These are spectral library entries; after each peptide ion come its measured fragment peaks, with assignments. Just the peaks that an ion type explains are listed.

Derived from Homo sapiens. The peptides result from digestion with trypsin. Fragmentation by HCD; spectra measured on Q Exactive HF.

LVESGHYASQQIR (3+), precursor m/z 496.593
185.1647=1.00 "a2"
865.4529=0.82 "y7"
702.3898=0.74 "y6"
136.0757=0.62 "Imm-Y"
175.1188=0.55 "y1"
631.3527=0.37 "y5"
629.3030=0.37 "y11-H2O^2"
573.7850=0.23 "y10^2"
213.1597=0.21 "b2"
638.3057=0.20 "y11^2"
502.2593=0.19 "y8^2 iso1"
501.7621=0.18 "y8^2"
411.1601=0.16 "ESGH internal"
158.0925=0.15 "y1-NH3"
687.8410=0.14 "y12^2"
282.1185=0.11 "SGH internal"
288.2013=0.10 "y2"
Est. probability: 0.99

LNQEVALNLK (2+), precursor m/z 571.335
200.1393=1.00 "a2"
228.1343=0.33 "b2"
129.1024=0.21 "y1-H2O"
147.1127=0.18 "y1"
558.3600=0.17 "y5"
657.4288=0.14 "y6"
374.2429=0.11 "y3"
130.0862=0.11 "y1-NH3"
260.1963=0.09 "y2"
786.4773=0.09 "y7"
448.7625=0.08 "y8-H2O^2"
211.1085=0.08 "b2-NH3"
487.3254=0.07 "y4"
Est. probability: 0.99

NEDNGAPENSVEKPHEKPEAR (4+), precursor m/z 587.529
582.9634=1.00 "y15^3"
873.9411=0.86 "y15^2"
175.1190=0.42 "y1"
760.8933=0.42 "y13^2"
963.5010=0.38 "y8"
246.1560=0.36 "y2"
216.0976=0.32 "a2"
287.0984=0.32 "DNG internal"
244.0920=0.28 "b2"
589.3057=0.26 "PHEKP internal"
226.1186=0.25 "GAP internal"
226.0822=0.22 "b2-H2O"
472.2530=0.22 "y4"
703.8731=0.20 "y12^2"
482.2555=0.19 "y8^2"
546.3013=0.15 "y9^2"
752.3840=0.15 "y13-NH3^2"
600.3513=0.13 "y5"
865.4343=0.13 "y15-NH3^2"
610.8275=0.13 "y10^2"
825.4175=0.12 "y14^2"
660.3560=0.11 "y11^2"
816.8988=0.10 "y14-NH3^2"
Est. probability: 0.99